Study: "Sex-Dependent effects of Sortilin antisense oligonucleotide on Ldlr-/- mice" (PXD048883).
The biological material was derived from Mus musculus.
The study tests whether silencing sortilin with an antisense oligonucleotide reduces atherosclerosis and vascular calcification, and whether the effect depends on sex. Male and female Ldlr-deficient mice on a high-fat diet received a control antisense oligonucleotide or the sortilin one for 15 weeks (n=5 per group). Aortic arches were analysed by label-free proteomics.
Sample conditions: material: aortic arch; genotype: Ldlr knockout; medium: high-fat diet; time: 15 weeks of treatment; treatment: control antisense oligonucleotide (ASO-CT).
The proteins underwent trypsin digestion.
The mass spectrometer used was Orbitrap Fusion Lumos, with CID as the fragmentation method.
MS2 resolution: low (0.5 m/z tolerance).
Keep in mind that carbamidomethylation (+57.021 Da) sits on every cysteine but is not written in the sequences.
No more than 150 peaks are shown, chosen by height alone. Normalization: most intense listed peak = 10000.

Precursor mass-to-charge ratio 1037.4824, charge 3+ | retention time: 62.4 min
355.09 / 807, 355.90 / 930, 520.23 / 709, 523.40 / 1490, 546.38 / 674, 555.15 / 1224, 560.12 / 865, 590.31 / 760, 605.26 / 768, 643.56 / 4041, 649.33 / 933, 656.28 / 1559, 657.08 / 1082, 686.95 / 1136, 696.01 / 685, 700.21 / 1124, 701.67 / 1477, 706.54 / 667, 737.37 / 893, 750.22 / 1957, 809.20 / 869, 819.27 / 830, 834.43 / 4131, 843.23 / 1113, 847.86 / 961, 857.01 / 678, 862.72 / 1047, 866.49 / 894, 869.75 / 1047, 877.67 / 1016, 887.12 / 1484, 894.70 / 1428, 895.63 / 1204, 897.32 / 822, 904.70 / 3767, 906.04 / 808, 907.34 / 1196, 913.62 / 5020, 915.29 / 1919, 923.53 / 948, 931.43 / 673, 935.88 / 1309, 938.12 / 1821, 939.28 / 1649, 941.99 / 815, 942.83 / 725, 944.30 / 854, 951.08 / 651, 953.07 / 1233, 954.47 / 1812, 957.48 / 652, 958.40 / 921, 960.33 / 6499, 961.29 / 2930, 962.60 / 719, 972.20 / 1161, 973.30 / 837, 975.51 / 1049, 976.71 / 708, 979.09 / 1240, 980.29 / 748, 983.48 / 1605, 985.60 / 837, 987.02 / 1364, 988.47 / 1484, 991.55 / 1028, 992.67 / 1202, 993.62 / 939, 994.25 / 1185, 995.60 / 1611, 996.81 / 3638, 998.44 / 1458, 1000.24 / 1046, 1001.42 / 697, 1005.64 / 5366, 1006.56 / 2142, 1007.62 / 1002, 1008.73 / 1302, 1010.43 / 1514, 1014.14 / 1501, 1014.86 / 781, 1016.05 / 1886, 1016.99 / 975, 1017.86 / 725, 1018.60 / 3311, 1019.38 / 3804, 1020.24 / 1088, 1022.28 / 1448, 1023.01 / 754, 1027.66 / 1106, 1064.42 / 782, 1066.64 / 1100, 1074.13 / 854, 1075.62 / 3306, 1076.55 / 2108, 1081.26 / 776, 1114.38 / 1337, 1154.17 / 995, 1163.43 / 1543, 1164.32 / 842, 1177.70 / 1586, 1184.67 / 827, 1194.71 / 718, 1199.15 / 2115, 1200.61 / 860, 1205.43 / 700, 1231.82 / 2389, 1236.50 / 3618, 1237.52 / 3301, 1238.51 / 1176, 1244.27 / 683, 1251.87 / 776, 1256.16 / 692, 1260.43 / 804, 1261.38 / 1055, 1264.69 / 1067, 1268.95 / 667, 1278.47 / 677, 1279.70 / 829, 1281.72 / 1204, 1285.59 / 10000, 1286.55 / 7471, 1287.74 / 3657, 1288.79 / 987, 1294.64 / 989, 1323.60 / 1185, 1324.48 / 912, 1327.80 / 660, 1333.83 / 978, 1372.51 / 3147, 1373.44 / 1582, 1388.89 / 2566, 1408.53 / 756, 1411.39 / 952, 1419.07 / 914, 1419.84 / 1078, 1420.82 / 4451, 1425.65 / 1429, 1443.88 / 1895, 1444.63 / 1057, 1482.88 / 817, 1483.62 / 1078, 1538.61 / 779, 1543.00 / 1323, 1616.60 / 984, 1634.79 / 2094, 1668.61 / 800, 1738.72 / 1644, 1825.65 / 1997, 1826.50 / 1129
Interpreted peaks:
m/z 520.23: y4
m/z 649.33: y5
m/z 750.22: y6
m/z 960.33: y8
m/z 643.56: y11++
m/z 1372.51: y12
m/z 686.95: y12++
m/z 894.70: y16++
m/z 938.12: y17++
m/z 1016.05: y19++
m/z 656.28: b6
m/z 819.27: b7
m/z 1236.50: b12
m/z 1323.60: b13
m/z 1538.61: b15
m/z 834.43: b16++
m/z 1738.72: b17
m/z 869.75: b17++
m/z 1825.65: b18
m/z 913.62: b18++
m/z 1018.60: b20++
m/z 1231.82: b24++
m/z 1482.88: b28++
m/z 1075.62: y9 or b21++
m/z 1285.59: y11 or y24++
m/z 961.29: y8 iso1
m/z 1237.52: b12 iso1
m/z 1324.48: b13 iso1
m/z 1373.44: y12 iso1
m/z 1826.50: b18 iso1
Potential peptides:
#1 RGDVLDYSSSGVSTNEASPLDPITEEDEK	0.90
PTMs: none; Monoisotopic mass: 3109.4211 Da; Matched intensity: 33%; Order not shown by the fragments: R1-D6, G11-V12, T14-N15, P19-L20, P22-I23, E26-E28